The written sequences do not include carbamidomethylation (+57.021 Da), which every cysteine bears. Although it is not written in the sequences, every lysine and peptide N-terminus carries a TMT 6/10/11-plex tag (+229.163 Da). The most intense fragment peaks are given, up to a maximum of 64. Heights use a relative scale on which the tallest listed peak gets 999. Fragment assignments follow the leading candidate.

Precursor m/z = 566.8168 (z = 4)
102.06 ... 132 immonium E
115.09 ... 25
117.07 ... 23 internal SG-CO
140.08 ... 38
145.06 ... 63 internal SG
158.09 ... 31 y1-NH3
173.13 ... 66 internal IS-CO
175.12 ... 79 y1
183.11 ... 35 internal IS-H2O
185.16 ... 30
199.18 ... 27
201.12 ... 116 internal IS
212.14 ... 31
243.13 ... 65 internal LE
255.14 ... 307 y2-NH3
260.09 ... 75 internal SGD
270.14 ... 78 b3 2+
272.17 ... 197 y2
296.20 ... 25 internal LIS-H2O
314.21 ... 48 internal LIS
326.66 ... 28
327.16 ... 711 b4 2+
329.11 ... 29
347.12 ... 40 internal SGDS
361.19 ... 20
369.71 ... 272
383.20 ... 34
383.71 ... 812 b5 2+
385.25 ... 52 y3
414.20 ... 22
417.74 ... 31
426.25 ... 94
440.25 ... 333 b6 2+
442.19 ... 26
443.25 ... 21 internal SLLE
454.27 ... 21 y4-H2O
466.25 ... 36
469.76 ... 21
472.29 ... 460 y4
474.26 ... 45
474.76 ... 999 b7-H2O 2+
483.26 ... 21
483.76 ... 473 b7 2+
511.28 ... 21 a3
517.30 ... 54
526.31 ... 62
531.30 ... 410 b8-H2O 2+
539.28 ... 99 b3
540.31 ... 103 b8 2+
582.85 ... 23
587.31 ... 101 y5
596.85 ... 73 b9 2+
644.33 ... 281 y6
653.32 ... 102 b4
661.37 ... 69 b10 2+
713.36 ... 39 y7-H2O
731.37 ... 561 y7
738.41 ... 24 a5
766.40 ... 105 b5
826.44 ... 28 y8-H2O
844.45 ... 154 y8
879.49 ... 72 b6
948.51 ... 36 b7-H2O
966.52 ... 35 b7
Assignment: DGHNLISLLEVLSGDSLPR
Confidence in the match: very strong, 99%
Also possible: n/a
Elemental formula: C96[13C]4H167N26[15N]O32
Precursor mass error: +0.3 ppm
Backbone bonds with an ion: 16 of 18
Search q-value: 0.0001
From protein: Plectin (PLEC, Q15149)
Position in protein: 209-227
Protein's organism: Homo sapiens
Measured neutral mass: 2263.238 Da
Residues whose order the peaks leave open: D1-H3

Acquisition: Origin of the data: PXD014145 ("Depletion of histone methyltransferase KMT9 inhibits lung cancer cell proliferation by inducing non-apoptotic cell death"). Sampled organism(s): Homo sapiens. Conditions of this sample: strain: A549; material: cells; time: 3 days after transfection; medium: DMEM with 10% fetal calf serum; mixed conditions: siControl and siKMT9alpha knock-down, 4 replicates each. Digested with trypsin. Run on Q Exactive, fragmented with HCD.